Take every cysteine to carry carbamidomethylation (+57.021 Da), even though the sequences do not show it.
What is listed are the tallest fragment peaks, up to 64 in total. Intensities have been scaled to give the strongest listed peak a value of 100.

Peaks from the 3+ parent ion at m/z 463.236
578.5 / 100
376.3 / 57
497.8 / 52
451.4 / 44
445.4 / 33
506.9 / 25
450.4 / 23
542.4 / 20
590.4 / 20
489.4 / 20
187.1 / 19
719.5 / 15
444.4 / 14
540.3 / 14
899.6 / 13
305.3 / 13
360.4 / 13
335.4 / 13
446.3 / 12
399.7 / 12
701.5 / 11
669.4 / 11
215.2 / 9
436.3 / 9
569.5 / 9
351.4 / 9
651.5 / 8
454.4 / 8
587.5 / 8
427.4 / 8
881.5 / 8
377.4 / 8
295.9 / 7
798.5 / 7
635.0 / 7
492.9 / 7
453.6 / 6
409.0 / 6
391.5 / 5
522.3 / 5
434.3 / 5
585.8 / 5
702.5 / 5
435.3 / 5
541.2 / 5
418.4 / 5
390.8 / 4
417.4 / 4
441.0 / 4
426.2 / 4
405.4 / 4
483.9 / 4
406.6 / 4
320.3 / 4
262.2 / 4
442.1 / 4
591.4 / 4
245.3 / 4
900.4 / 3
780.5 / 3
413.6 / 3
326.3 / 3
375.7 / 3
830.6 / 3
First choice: TID[-18.0106]DLEETLASAK
Match confidence: about even, 40%
Alternative assignments: TIDD[-18.0106]LEETLASAK, less likely, 35%; TIDDLE[-18.0106]ETLASAK, less likely, 10%
Peak identities (best match):
m/z 578.5: y11-H2O++
m/z 376.3: y4
m/z 497.8: b9-H2O++
m/z 506.9: b9++
m/z 450.4: b8++
m/z 542.4: b10++
m/z 590.4: y6
m/z 489.4: y5
m/z 187.1: a2
m/z 719.5: y7
m/z 540.3: b5
m/z 899.6: b8
m/z 305.3: y3
m/z 360.4: y7++
m/z 335.4: b6++
m/z 399.7: b7++
m/z 701.5: y7-H2O
m/z 669.4: b6
m/z 215.2: b2
m/z 351.4: y7-H2O++
m/z 587.5: y11++
m/z 427.4: b4
m/z 377.4: y4 iso1
m/z 295.9: y6++
m/z 798.5: b7
m/z 522.3: b5-H2O
m/z 702.5: y7-H2O iso1
m/z 541.2: b5 iso1
m/z 591.4: y6 iso1
m/z 900.4: b8 iso1
m/z 326.3: b6-H2O++

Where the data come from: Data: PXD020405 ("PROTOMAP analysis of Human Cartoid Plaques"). The material is from Homo sapiens. Recorded for this sample: material: carotid atherosclerotic plaque tissue; clinical group: carotid atherosclerosis; method: SDS-PAGE in-gel tryptic digest, label-free LC-MS/MS; fraction: gel band 14. The protease here was trypsin. For these spectra the fragmentation method was CID. Fragment tolerance: 0.5 m/z.